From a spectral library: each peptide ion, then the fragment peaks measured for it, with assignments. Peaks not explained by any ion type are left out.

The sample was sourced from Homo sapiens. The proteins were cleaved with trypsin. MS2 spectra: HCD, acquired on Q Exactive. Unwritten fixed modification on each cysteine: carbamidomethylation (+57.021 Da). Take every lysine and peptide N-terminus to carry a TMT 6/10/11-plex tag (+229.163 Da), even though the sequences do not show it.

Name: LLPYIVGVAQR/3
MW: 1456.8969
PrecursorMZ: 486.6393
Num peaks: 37
136.0758 1 immonium Y
157.0973 6 VG internal
158.0926 4 y1-NH3
175.1191 18 y1
185.1650 3 IV-CO internal
200.1033 9 AQ internal
211.1445 2 LP internal
213.1599 1 IV internal
228.1344 3 GVA internal
230.1703 14 intact tag
233.1285 2 PY-CO internal
256.1656 3 VGV internal
261.1234 1 PY internal
270.1811 1 IVG internal
286.1512 9 y2-NH3
303.1778 4 y2
315.2598 13 a1
327.2037 2 VGVA internal
343.2545 41 b1
356.1925 1 GVAQ internal
357.1883 7 y3-NH3
374.2149 15 y3
428.3437 7 a2
456.2568 1 y4-NH3
456.3386 100 b2
473.2834 12 y4
513.2777 4 y5-NH3
530.3050 77 y5
553.3918 11 b3
612.3468 2 y6-NH3
629.3735 44 y6
688.4601 30 a4
716.4553 69 b4
742.4579 6 y7
801.5443 8 a5
829.5393 13 b5
905.5204 1 y8
Confidence: very high, 99%

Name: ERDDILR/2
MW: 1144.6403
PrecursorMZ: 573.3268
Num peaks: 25
157.1083 5 y1-H2O
158.0924 12 y1-NH3
175.1190 100 y1
230.1702 33 intact tag
271.1764 14 y2-NH3
288.2031 9 y2
331.2177 6 a1
359.2127 12 b1
373.1875 59 b4 2+
394.2242 9 y6 2+
401.2870 71 y3
429.7297 6 b5 2+
486.2758 6 b6 2+
499.2872 6 y4-NH3
515.3134 7 b2
516.3145 35 y4
564.3217 23 precursor-H2O 2+
564.8145 98 precursor-NH3 2+
613.3145 14 b3-NH3
630.3406 19 b3
728.3412 60 b4-NH3
745.3679 66 b4
841.4251 18 b5-NH3
858.4526 12 b5
954.5071 6 b6-NH3
Confidence: high, 95%

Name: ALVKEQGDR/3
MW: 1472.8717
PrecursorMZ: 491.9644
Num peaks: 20
158.0926 20 y1-NH3
175.1189 92 y1
230.1702 100 intact tag
273.1192 4 y2-NH3
273.2119 9 a1
290.1445 3 y2
301.2067 23 b1
330.1411 3 y3-NH3
347.1674 8 y3
414.2903 24 b2
435.8130 27 b4 2+
458.2011 3 y4-NH3
475.2261 23 y4
486.2940 4 precursor-NH3 3+
500.3349 19 b5 2+
513.3602 12 b3
564.3637 11 b6 2+
587.3433 12 y8 2+
604.2684 9 y5
650.3884 31 b8 2+
Confidence: very high, 99%